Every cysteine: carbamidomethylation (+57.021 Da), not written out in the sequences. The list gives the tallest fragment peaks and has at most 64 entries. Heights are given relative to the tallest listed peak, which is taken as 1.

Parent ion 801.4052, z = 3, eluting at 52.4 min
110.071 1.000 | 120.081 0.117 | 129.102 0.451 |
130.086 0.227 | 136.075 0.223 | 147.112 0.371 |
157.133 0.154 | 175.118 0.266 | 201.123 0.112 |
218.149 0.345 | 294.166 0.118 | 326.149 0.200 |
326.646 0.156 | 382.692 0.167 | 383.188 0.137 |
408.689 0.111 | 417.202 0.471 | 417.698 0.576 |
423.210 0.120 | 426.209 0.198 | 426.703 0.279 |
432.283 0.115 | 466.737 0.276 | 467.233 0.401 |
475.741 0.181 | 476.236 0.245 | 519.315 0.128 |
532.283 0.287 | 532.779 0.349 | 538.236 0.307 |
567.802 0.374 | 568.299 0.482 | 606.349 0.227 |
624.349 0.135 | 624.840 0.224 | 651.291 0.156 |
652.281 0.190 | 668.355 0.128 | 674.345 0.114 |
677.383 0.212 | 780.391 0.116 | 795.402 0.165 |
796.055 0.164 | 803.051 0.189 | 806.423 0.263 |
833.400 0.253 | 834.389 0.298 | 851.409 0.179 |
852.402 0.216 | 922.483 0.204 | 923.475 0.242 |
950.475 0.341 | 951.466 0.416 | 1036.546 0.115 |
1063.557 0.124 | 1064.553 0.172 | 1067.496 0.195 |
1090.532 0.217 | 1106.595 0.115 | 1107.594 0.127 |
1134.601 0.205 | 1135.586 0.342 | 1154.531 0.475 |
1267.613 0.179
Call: RHEN(+0.98)NLSVLAISNM(+15.99)EASSTLAK [more likely than not, 80%]; alternatively RHENN(+0.98)LSVLAISNM(+15.99)EASSTLAK [less likely, 10%]
The peaks do not settle the modification site.
Observed mass: 2401.194 Da
Matched peaks under the best match:
m/z 147.112: y1
m/z 218.149: y2
m/z 432.283: y4
m/z 519.315: y5
m/z 606.349: y6
m/z 677.383: y7
m/z 806.423: y8
m/z 1067.496: y10
m/z 1154.531: y11
m/z 1267.613: y12
m/z 294.166: b2
m/z 423.210: b3
m/z 538.236: b4
m/z 652.281: b5
m/z 326.646: b5++
m/z 383.188: b6++
m/z 852.402: b7
m/z 426.703: b7++
m/z 951.466: b8
m/z 476.236: b8++
m/z 1064.553: b9
m/z 532.779: b9++
m/z 1135.586: b10
m/z 568.299: b10++
m/z 624.840: b11++
m/z 668.355: b12++
m/z 129.102: y1-H2O
m/z 130.086: y1-NH3
m/z 201.123: y2-NH3
m/z 1090.532: y11-CH4SO
m/z 834.389: b7-H2O
m/z 417.698: b7-H2O++
m/z 467.233: b8-H2O++
m/z 923.475: a8
m/z 1107.594: a10
m/z 795.402: p-H2O+++
m/z 110.071: H immonium

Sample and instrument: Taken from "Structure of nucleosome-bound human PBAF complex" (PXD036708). The origin of the sample is Homo sapiens. The sample: strain: Expi293F; material: purified recombinant PBAF complex bound to acetylated nucleosome; treatment: DSS cross-linking with ADP-BeF3. Digestion was done with trypsin. The peptide ions were fragmented by HCD; the mass spectrometer was Q Exactive.